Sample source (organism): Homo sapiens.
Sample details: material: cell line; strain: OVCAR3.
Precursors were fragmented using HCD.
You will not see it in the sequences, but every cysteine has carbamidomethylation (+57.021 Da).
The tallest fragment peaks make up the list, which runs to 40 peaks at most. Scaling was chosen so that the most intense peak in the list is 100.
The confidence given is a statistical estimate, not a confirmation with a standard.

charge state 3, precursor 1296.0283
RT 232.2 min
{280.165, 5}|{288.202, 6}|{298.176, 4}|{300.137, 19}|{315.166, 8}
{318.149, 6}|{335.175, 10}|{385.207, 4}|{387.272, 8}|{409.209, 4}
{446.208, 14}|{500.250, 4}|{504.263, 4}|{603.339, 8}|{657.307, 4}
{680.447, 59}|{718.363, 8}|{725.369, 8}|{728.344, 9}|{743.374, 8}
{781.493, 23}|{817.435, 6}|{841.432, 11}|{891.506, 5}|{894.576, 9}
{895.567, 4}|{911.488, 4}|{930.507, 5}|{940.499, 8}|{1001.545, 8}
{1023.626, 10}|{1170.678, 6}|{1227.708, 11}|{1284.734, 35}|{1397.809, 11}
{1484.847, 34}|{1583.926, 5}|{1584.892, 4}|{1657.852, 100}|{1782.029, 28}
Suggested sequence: (carb)-NYEGSPIKVTLATLKMSVQ(deam)PTVSLGGFEITPPVVLR
Confidence in the match: low
Could also be: (carb)-NYEGSPIKVTLATLKMSVQPTVSLGGFEITPPVVLR with an M+1 precursor (very low); (carb)-N(deam)YEGSPIKVTLATLKMSVQPTVSLGGFEITPPVVLR (very low)
Protein's organism: Homo sapiens
Measured neutral mass: 3885.063 Da
Interpreted peaks, taking the likeliest candidate: internal SPI-18 280.165, y2 288.202, internal SPI 298.176, internal MSV-18 300.137, internal SLGG 315.166, internal MSV 318.149, internal PTVS 385.207, y3 387.272, y6 680.447, y7 781.493, y17^2 891.506, y8 894.576, y9 1023.626, y10 1170.678, y11 1227.708, y12 1284.734, y13 1397.809, y14 1484.847, y15 1583.926, y17 1782.029